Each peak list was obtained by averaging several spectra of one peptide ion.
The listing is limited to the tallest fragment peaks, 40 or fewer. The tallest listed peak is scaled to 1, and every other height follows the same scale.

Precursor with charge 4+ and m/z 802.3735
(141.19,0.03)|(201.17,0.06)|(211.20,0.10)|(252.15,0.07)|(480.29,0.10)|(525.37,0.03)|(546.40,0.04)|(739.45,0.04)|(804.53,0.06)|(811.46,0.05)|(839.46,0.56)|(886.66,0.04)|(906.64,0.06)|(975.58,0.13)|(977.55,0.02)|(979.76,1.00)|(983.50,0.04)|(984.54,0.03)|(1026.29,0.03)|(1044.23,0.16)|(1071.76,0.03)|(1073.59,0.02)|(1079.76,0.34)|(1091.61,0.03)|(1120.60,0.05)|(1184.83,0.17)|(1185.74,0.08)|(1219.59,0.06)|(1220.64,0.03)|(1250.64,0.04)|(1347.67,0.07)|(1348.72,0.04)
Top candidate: HNEVETEPLAEPAEEAIQEDGDQEDRKK
Confidence: strong, 90%
Molecular formula: C132H208N38O55
Explained intensity: 82%
Bond coverage: 10 of 27
Explained peaks:
252.15  b_2
480.29  b_4
525.37  b_9^2
546.40  y_4
811.46  a_7
839.46  b_7
886.66  y_15-H2O^2
975.58  y_8
979.76  y_17^2
1044.23  y_18^2
1073.59  y_9-NH3
1079.76  y_19^2
1120.60  b_10
1184.83  y_21^2
1219.59  y_10
1220.64  y_10 13C
1347.67  y_11
1348.72  y_11 13C

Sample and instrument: Organism: Zea mays. MS/MS fragmentation: HCD. Expect fragment mass errors of up to 0.5 m/z.